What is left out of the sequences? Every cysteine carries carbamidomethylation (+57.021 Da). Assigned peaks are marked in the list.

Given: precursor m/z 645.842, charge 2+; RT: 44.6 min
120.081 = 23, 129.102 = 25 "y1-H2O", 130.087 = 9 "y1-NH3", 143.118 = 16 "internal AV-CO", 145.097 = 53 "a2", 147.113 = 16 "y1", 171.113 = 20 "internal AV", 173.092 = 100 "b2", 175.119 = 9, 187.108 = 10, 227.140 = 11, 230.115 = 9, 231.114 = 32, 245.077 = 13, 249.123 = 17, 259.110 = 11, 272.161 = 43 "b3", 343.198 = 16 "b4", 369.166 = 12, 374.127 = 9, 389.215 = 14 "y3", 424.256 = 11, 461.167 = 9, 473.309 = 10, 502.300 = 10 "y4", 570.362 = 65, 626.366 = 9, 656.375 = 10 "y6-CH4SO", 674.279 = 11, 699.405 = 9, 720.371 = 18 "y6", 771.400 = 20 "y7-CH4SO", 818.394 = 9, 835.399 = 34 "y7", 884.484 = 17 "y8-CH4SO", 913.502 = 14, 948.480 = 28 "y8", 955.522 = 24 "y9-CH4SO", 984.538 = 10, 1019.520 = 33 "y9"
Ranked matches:
* TAVALDAM(ox)LNQK (0.99)
Chemical formula: C54H95N15O19S | Matched intensity: 62% | Bond coverage: 8 of 11 | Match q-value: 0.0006 | From protein: ATP synthase subunit alpha (ATP1, A0ABP0DS18) | Precursor neutral mass: 1289.669 Da

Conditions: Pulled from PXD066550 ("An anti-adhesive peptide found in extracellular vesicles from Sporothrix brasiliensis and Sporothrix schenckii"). The sample analysed here came from Sporothrix sp. Digested with trypsin. The measurements used Orbitrap Exploris 480 as the mass spectrometer and HCD for fragmentation.